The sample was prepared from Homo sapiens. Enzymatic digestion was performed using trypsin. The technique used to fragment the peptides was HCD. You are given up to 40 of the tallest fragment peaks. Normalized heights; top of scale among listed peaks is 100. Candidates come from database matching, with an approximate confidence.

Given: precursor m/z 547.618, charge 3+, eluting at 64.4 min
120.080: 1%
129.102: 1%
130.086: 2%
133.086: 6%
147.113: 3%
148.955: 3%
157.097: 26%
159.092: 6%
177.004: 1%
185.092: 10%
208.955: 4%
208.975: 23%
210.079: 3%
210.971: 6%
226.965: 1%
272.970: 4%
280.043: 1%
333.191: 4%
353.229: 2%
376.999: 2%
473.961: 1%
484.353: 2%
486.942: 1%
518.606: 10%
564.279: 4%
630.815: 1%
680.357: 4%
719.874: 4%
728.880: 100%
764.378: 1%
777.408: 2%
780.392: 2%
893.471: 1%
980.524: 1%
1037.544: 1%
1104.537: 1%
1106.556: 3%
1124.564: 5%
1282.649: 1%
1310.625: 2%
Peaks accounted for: 147.113: y1 +K | 333.191: y2 +W | 564.279: y5 +SGS | 1104.537: y10 | 630.815: y11++ +R | 680.357: y12++ +V | 728.880: y13++ +P | 777.408: y14++ +P | 518.606: y14+++ | 185.092: b2 +SP | 129.102: y1-H2O | 130.086: y1-NH3 | 719.874: y13-H2O++ | 157.097: a2 | 353.229: PVR internal | 159.092: Imm-W
Peptide: SPPVRPNESLSGSWK
Confidence: 0.99
PTMs: none
Calculated monoisotopic mass: 1639.8318 Da
Share of listed intensity explained: 70%
Cleavages seen: 8 of 14
Protein's organism: Homo sapiens
Measured neutral mass: 1639.832 Da